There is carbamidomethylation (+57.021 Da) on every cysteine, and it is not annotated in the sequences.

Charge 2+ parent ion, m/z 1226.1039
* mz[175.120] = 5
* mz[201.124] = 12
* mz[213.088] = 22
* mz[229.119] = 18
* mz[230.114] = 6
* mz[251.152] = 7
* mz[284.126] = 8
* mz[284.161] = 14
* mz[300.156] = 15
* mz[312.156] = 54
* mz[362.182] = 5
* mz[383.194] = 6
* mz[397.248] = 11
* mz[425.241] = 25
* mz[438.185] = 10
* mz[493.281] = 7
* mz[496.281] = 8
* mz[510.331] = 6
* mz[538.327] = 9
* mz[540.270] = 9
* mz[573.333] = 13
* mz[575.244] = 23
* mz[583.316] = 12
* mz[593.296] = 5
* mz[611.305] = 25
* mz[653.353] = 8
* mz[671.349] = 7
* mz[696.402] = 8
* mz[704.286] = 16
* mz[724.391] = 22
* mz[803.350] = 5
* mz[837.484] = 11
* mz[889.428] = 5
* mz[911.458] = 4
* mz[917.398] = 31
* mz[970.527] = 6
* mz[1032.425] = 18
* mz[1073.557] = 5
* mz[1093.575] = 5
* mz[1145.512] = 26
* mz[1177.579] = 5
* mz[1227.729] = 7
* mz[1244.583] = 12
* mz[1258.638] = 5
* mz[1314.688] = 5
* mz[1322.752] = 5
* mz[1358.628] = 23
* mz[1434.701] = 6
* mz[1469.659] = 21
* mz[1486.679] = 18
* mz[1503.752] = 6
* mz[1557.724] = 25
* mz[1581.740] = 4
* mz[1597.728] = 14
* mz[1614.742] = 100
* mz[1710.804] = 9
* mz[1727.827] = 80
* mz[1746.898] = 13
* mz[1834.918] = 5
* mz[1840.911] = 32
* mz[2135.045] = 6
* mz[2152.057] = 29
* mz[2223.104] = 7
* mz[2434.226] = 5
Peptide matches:
* DLAPDVILGAQNVLDNVEHCMK, secure, 99%
Modified residues: only the fixed ones
Elemental formula: C104H171N29O35S2
Theoretical neutral mass: 2450.1934 Da
Taxon: Streptomyces rimosus
Measured neutral mass: 2450.193 Da
Order not fixed by the main ion series: D1-L2, P4-V6, C20-K22
Marked peaks:
| m/z | ion |
|---|---|
| 201.124 | a2 |
| 213.088 | PD internal |
| 229.119 | b2 |
| 284.126 | APD internal |
| 300.156 | b3 |
| 312.156 | PDV internal |
| 383.194 | APDV internal |
| 425.241 | PDVI internal |
| 438.185 | y3 |
| 538.327 | PDVIL internal |
| 575.244 | y4 |
| 593.296 | b6-18 |
| 611.305 | b6 |
| 704.286 | y5 |
| 724.391 | b7 |
| 803.350 | y6 |
| 837.484 | b8 |
| 917.398 | y7 |
| 1032.425 | y8 |
| 1145.512 | y9 |
| 1244.583 | y10 |
| 1358.628 | y11 |
| 1469.659 | y12-17 |
| 1486.679 | y12 |
| 1557.724 | y13 |
| 1597.728 | y14-17 |
| 1614.742 | y14 |
| 1710.804 | y15-17 |
| 1727.827 | y15 |
| 1840.911 | y16 |
| 2135.045 | y19-17 |
| 2152.057 | y19 |
| 2223.104 | y20 |

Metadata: The biological material was derived from Streptomyces rimosus subsp. rimosus. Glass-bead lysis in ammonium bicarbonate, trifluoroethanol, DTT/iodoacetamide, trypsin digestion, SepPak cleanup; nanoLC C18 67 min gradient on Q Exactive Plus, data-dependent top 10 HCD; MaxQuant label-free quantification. Sample details: material: cells. enzyme=trypsin. Note that fragments of known charge are reported as if singly charged.